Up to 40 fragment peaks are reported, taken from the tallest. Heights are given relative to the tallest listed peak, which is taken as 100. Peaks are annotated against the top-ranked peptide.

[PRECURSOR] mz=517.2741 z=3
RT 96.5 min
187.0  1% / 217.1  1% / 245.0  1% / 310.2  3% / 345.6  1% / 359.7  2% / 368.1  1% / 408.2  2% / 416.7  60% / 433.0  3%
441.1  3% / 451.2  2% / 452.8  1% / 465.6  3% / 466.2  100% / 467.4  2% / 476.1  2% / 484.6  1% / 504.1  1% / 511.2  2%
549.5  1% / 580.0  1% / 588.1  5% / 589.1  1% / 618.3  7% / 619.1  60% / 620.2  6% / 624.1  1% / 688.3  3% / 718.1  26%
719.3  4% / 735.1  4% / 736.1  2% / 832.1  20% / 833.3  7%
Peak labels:
m/z 441.1: y3
m/z 588.1: y4
m/z 735.1: y5
m/z 832.1: y6
m/z 416.7: y6 2+
m/z 466.2: y7 2+
m/z 433.0: b1
m/z 619.1: b3
m/z 688.3: b9 2+
m/z 476.1: a2
m/z 718.1: b4 or y5-NH3
m/z 511.2: p-H2O 3+
m/z 589.1: y4 isotope
m/z 620.2: b3 isotope
m/z 736.1: y5 isotope
m/z 833.3: y6 isotope
Best match: [+304.2071]-QADVPFFHER
P(correct): 99%
Other contenders: nothing close
Formula: C65[13C]7H105N17[15N]2O19; Calculated monoisotopic mass: 1548.8010 Da; Precursor mass error: -0.3 ppm; Matched intensity: 89%; Cleavages seen: 7 of 9; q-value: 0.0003; Precursor neutral mass: 1548.800 Da

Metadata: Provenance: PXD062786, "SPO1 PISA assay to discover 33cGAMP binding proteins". Species of origin: Bacillus phage SPO1. Infected lysate plus ligand (200 µM) heated 48–58 °C; soluble fraction reduced, alkylated, precipitated, trypsin/LysC digested, TMTpro 16-plex labelled, pooled, high-pH fractionated (6); Orbitrap Eclipse with FAIMS, 180-min nanoLC, SPS-MS3 quantification. The sample: material: phage-infected cell lysate; extract: soluble protein after heat treatment (PISA); multiplexed conditions: buffer control, 3′3′-cGAMP 200 µM, 3′3′-cGG 200 µM; heat gradient 48–58 °C. The proteins underwent trypsin digestion. Instrument used: Orbitrap Eclipse. Fragmentation used: CID. Fragment masses are of low resolution, good to about 0.5 m/z.